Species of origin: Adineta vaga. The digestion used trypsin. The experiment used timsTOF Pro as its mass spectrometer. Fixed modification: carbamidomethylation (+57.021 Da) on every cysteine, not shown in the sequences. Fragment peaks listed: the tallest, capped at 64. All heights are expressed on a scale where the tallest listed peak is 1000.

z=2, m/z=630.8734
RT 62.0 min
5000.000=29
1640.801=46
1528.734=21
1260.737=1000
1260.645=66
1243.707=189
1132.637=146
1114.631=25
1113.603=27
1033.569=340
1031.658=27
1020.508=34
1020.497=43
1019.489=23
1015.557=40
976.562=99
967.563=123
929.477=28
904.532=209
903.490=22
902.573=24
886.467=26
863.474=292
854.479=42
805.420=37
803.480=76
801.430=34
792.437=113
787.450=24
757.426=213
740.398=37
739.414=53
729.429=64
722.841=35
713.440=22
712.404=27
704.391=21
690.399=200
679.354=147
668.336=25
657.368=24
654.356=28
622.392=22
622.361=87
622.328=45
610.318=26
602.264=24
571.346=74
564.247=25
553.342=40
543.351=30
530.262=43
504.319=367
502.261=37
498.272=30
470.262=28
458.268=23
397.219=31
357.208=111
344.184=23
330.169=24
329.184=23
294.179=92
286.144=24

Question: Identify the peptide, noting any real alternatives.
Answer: KVETLWPIFK 0.99

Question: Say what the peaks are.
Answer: 294.18 y2+, 330.17 int VET, 344.18 int ETL, 498.27 int TLWP, 504.32 y4+, 530.26 int ETLW, 543.35 a5+, 571.35 b5+, 622.36 p-NH3++, 690.40 y5+, 729.43 a6+, 739.41 b6-H2O+, 740.40 b6-NH3+, 757.43 b6+, 803.48 y6+, 854.48 b7+, 904.53 y7+, 967.56 b8+, 1015.56 y8-H2O+, 1033.57 y8+, 1114.63 b9+, 1132.64 y9+, 1260.74 p+

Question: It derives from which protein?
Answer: Protein BUD31 homolog (EDS130_LOCUS3488, A0A813R0G6, Adineta ricciae), residues 54 to 63 (shared; other genes: 3).